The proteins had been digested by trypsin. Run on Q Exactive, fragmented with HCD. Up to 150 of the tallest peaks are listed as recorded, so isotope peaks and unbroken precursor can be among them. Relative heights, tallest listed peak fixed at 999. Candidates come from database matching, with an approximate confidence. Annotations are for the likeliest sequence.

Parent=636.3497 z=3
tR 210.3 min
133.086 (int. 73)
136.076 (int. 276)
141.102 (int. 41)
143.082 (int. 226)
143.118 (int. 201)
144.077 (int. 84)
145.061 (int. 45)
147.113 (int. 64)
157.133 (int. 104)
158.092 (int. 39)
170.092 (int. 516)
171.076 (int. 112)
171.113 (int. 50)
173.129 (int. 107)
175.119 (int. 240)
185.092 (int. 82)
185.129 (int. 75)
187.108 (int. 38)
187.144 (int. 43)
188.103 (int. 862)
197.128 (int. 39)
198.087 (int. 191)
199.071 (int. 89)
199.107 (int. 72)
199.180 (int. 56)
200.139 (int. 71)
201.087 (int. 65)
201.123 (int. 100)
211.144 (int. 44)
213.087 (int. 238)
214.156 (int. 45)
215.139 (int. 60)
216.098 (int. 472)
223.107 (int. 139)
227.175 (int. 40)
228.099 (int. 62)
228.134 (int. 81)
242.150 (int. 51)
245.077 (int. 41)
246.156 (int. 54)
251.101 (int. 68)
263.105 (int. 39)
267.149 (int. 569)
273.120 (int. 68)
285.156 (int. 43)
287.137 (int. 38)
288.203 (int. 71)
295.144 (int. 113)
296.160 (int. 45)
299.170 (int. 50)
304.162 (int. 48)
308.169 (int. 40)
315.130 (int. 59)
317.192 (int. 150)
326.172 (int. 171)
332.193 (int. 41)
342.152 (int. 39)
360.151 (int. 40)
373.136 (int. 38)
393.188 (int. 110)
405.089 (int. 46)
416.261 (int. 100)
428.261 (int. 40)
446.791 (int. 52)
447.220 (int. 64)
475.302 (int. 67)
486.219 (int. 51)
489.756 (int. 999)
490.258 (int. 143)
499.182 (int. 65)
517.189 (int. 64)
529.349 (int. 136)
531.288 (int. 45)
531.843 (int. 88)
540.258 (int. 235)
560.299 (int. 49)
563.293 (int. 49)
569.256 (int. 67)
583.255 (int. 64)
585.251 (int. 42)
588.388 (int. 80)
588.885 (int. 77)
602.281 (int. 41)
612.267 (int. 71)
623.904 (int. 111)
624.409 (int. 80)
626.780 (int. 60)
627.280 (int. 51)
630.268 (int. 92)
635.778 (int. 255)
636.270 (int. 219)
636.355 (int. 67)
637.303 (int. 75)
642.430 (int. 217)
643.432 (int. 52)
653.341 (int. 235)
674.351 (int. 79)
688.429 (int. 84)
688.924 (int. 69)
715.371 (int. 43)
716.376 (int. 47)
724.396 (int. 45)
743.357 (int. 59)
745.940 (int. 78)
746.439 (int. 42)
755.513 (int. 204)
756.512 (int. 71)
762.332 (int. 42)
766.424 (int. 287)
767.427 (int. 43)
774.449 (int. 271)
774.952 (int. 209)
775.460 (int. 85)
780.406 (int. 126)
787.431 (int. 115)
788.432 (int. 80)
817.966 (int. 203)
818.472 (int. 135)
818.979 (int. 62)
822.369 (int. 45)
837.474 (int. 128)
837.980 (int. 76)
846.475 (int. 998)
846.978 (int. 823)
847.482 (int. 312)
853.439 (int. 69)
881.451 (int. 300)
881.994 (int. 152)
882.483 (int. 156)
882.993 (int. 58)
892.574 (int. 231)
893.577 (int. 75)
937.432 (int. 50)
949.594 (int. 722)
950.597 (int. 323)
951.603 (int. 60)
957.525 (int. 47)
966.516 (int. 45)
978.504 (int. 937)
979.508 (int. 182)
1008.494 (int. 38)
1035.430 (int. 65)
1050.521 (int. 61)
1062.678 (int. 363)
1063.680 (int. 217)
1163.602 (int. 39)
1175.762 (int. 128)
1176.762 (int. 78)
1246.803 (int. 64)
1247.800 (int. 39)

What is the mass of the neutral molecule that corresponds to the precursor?
1906.027 Da, from (m/z − 1.00728) × 3.

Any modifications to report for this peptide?
Yes. Modification entry: carbamidomethylation on the N-terminus.

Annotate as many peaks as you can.
175.119 y1 +R, 246.156 y2 +A, 317.192 y3 +A, 416.261 y4 +V, 529.349 y5 +L, 642.430 y6 +L, 755.513 y7 +L, 892.574 y8 +H, 446.791 y8++, 949.594 y9 +G, 475.302 y9++, 1062.678 y10 +L, 531.843 y10++, 1175.762 y11 +L, 588.388 y11++, 1246.803 y12 +A, 623.904 y12++, 688.429 y13++ +E, 745.940 y14++ +D, 774.449 y15++ +G, 817.966 y16++ +S, 846.475 y17++ +G, 881.994 y18++ +A, 145.061 b1 +[+57.0215]-S, 216.098 b2 +A, 273.120 b3 +G, 360.151 b4 +S, 158.092 y1-NH3, 837.474 y17-H2O++, 198.087 b2-H2O, 188.103 a2, 143.082 int AA, 143.118 int LG-CO, 157.133 int AL-CO, 171.113 int LG, 185.129 int AL, 199.180 int LL-CO, 201.087 int EA, 227.175 int LL, 242.150 int VAA, 245.077 int DE, 373.136 int GDEA, 588.885 y11++ iso1, 624.409 y12++ iso1, 643.432 y6 iso1, 688.924 y13++ iso1, 746.439 y14++ iso1, 756.512 y7 iso1, 774.952 y15++ iso1, 775.460 y15++ iso2, 818.472 y16++ iso1, 818.979 y16++ iso2, 837.980 y17-H2O++ iso1, 846.978 y17++ iso1, 847.482 y17++ iso2, 893.577 y8 iso1, 950.597 y9 iso1, 951.603 y9 iso2, 1063.680 y10 iso1, 1176.762 y11 iso1, 1247.800 y12 iso1

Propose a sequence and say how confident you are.
[+57.0215]-SAGSGDEALLGHLLLVAAR
Match probability: 0.85
Lower-ranked matches: none

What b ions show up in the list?
b1, b2, b3 and b4.

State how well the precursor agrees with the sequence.
The computed m/z is 636.3497; the error is therefore 0.0 ppm.